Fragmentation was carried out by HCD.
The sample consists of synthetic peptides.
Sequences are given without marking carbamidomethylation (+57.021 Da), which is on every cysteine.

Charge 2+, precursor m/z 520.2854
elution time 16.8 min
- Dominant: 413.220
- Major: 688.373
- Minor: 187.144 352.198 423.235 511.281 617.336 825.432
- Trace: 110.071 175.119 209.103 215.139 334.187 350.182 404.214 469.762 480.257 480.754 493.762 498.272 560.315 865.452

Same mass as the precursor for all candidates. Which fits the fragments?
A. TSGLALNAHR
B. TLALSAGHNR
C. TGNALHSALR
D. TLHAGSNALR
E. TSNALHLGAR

D (TLHAGSNALR).

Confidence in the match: 0.99
Assignments:
- y1, 175.12
- y5, 560.32
- y6, 617.34
- y7, 688.37
- y8, 825.43
- y8(2+), 413.22
- y9(2+), 469.76
- b2, 215.14
- b3, 352.20
- b4, 423.24
- b5, 480.26
- b9, 865.45
- y8-H2O(2+), 404.21
- b3-H2O, 334.19
- a2, 187.14
- parent-H2O(2+), 511.28
- HA internal, 209.10
- immonium H, 110.07